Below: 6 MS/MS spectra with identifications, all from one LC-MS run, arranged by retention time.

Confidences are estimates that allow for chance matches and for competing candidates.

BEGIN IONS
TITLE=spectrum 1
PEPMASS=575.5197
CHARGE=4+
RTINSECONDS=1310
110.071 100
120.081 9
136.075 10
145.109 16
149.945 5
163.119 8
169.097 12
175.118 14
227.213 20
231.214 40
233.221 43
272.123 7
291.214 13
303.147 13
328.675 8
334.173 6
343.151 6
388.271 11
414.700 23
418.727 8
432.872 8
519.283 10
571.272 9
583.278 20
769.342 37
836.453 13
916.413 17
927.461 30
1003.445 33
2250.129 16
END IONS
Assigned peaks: y1 at 175.118; y5 at 583.278; y7 at 769.342; y8 at 916.413; y9 at 1003.445; b4 at 519.283; b5^2+ at 328.675; b7^2+ at 414.700; b8 at 927.461; b11^3+ at 432.872; b10-H2O^2+ at 571.272; internal GDV at 272.123; immonium H at 110.071; immonium F at 120.081; immonium Y at 136.075; tag ion at 145.109
Peptide: [+144.1021]-TTTAHGDVMTHSFGEGYSTR, 90%
Modifications: an iTRAQ 4-plex tag on the N-terminus
Chemical formula: C94[13C]3H147N28[15N]O34S
Error: +1.7 ppm
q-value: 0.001
Measured neutral mass: 2298.050 Da

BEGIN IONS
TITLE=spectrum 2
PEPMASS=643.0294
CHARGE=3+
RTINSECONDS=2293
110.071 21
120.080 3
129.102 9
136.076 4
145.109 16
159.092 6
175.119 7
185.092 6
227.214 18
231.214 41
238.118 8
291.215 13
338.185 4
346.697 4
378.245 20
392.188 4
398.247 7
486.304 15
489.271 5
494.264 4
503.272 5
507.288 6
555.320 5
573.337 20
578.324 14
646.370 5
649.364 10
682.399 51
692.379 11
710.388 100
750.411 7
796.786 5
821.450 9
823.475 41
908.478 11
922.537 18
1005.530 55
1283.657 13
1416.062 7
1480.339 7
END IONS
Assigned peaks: y1 at 291.215; y2 at 378.245; y3 at 507.288; y4 at 578.324; y5 at 649.364; y6 at 750.411; y7 at 821.450; y8 at 908.478; y9 at 1005.530; y9^2+ at 503.272; b3 at 486.304; b4 at 573.337; b5 at 710.388; b6 at 823.475; b7 at 922.537; y3-H2O at 489.271; y9-H2O^2+ at 494.264; b4-H2O at 555.320; b5-H2O at 692.379; b5-H2O^2+ at 346.697; a5 at 682.399; internal PS at 185.092; immonium H at 110.071; tag ion at 145.109
Peptide: [+144.1021]-LLDSHLVPSATAAESK[+144.1021], 99%
Modifications: an iTRAQ 4-plex tag on the N-terminus and an iTRAQ 4-plex tag on K16
Chemical formula: C79[13C]6H143N21[15N]2O27
Error: -0.1 ppm
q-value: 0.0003
Measured neutral mass: 1926.066 Da

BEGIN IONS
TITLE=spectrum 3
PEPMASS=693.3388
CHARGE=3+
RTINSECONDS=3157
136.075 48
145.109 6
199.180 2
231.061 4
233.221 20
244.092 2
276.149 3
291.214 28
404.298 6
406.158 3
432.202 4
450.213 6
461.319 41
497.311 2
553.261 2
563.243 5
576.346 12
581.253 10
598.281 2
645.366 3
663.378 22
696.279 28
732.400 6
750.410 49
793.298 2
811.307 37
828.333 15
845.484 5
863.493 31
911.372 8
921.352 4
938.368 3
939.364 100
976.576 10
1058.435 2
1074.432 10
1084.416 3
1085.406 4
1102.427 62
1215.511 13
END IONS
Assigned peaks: y1 at 291.214; y2 at 404.298; y3 at 461.319; y4 at 576.346; y5 at 663.378; y6 at 750.410; y7 at 863.493; y8 at 976.576; b1 at 276.149; b3 at 450.213; b4 at 581.253; b5 at 696.279; b6 at 811.307; b7 at 939.364; b8 at 1102.427; b9 at 1215.511; y5-H2O at 645.366; y6-H2O at 732.400; y7-H2O at 845.484; b3-H2O at 432.202; b4-H2O at 563.243; b6-H2O at 793.298; b7-H2O at 921.352; b8-H2O at 1084.416; b8-NH3 at 1085.406; a4 at 553.261; a7 at 911.372; a8 at 1074.432; internal DD at 231.061; internal DQ at 244.092; immonium Y at 136.075; tag ion at 145.109
Peptide: [+144.1021]-MSSMDDQYLLSSDGLK[+144.1021], 99%
Modifications: an iTRAQ 4-plex tag on the N-terminus and an iTRAQ 4-plex tag on K16
Chemical formula: C82[13C]6H144N20[15N]2O31S2
Error: -0.3 ppm
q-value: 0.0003
Measured neutral mass: 2076.995 Da

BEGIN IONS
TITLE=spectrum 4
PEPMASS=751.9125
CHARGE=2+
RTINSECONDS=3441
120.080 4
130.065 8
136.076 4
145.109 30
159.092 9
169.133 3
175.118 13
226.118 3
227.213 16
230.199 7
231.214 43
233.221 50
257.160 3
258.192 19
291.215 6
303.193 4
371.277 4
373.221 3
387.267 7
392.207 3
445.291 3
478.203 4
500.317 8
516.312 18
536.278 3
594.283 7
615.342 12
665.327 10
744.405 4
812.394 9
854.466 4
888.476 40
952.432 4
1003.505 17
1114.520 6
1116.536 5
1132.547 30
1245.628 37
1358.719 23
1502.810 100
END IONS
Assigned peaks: y1 at 175.118; y3 at 387.267; y4 at 516.312; y8 at 888.476; y9 at 1003.505; y10 at 1132.547; y11 at 1245.628; b1 at 258.192; b2 at 371.277; b3 at 500.317; b4 at 615.342; b9 at 1116.536; y2-NH3 at 257.160; y10-H2O at 1114.520; b7-H2O at 854.466; a1 at 230.199; p at 1502.810; tag ion at 145.109
Peptide: [+144.1021]-LIEDGSLDELVR, 99%
Modifications: an iTRAQ 4-plex tag on the N-terminus
Chemical formula: C62[13C]3H111N16[15N]O23
Error: -0.3 ppm
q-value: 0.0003
Measured neutral mass: 1501.810 Da

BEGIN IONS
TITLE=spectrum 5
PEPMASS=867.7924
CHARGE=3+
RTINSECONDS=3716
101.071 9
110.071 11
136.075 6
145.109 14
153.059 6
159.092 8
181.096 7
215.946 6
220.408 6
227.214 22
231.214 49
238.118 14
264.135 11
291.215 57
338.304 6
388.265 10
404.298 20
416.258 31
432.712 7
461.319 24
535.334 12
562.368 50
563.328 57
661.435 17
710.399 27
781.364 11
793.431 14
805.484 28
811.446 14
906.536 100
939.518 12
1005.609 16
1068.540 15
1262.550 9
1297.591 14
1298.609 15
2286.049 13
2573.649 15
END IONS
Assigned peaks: y1 at 291.215; y2 at 404.298; y3 at 461.319; y4 at 562.368; y5 at 661.435; y7 at 805.484; y8 at 906.536; y9 at 1005.609; b3 at 416.258; b4 at 563.328; b5 at 710.399; b6 at 811.446; b8 at 1068.540; b6-H2O at 793.431; a3 at 388.265; a4 at 535.334; immonium Q at 101.071; tag ion at 145.109
Peptide: [+144.1021]-GTIFFTQEGDGPTTVTGSVTGLK[+144.1021], 99%
Modifications: an iTRAQ 4-plex tag on the N-terminus and an iTRAQ 4-plex tag on K23
Chemical formula: C110[13C]6H185N27[15N]2O38
Error: -0.9 ppm
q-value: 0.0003
From protein: Superoxide dismutase [Cu-Zn] (TRITD_2Bv1G043230, A0A9R1PFM4)
Location: 16-38
Measured neutral mass: 2600.355 Da

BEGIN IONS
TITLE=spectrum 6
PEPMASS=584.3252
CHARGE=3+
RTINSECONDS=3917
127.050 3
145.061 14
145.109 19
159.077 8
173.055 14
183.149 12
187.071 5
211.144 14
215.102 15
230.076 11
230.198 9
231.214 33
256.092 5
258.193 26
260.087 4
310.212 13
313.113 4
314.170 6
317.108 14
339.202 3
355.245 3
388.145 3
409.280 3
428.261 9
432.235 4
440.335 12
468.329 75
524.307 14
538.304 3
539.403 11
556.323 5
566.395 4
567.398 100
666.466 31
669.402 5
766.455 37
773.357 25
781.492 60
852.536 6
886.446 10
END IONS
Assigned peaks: y4 at 428.261; y5 at 556.323; y6 at 669.402; y7 at 766.455; b2 at 432.235; b5 at 773.357; b6 at 886.446; tag ion at 145.109
Peptide: [+144.1021]-TWPEDLVPLQPVGR, 90%
Modifications: an iTRAQ 4-plex tag on the N-terminus
Chemical formula: C78[13C]3H127N20[15N]O22
Error: +0.1 ppm
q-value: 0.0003
Measured neutral mass: 1749.954 Da

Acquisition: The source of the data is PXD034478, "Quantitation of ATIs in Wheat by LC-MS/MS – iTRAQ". The study's record names Triticum aestivum and Triticum turgidum subsp. durum. Amylase/trypsin inhibitors (ATIs) were silenced in common wheat (Bobwhite, by RNAi) and durum wheat (Svevo, by CRISPR-Cas9 editing), and controls and silenced lines were compared by several LC-MS/MS quantitation approaches. In this iTRAQ dataset each durum or common wheat repetition combined the control cultivar (two channels) and one silenced line (two channels) in a 4-plex, fractionated into 12 high-pH fractions. Sample conditions: material: wholemeal flour (grain); extract: total extractable protein (50% 1-propanol, Tris-HCl, DTT), tryptic peptides; itraq mix: control cultivar (114, 116) and ATI-silenced line (115, 117). Proteolytic enzyme: trypsin. Instrument for these spectra: Q Exactive HF.